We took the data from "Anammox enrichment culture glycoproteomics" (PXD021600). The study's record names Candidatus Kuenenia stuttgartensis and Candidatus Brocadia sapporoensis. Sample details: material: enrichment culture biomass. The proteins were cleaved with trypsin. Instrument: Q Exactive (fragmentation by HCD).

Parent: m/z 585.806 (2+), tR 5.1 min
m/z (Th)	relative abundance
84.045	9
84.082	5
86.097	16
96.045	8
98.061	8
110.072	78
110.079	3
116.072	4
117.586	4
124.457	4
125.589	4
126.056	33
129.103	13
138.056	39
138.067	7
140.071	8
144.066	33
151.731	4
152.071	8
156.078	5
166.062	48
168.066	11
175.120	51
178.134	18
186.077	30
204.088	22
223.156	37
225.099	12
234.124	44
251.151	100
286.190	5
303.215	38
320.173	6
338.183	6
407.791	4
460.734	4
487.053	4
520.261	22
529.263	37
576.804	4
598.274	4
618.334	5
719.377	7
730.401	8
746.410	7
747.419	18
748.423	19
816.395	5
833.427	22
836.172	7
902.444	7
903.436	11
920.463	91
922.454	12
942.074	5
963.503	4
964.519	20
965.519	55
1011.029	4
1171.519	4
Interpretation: LHSNTWEKR
ID confidence: near certain
Mods: none
Molecular formula: C51H79N17O15
Monoisotopic mass: 1169.5942 Da
Intensity explained: 51%
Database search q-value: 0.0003
Precursor neutral mass: 1169.597 Da
Stretches of unproven order: N4-T5, W6-E7
Fragment ions: immonium E-H2O 84.05, immonium K-NH3 84.08, immonium L/I 86.10, immonium H 110.07, y1 175.12, a2 223.16, int. HS 225.10, b2 251.15, y2-NH3 286.19, y2 303.22, b3-H2O 320.17, b3 338.18, y7^2+ 460.73, y8-H2O^2+ 520.26, y8^2+ 529.26, prec-H2O^2+ 576.80, y4 618.33, y6-NH3 816.40, y6 833.43, y7-H2O 902.44, y7-NH3 903.44, y7 920.46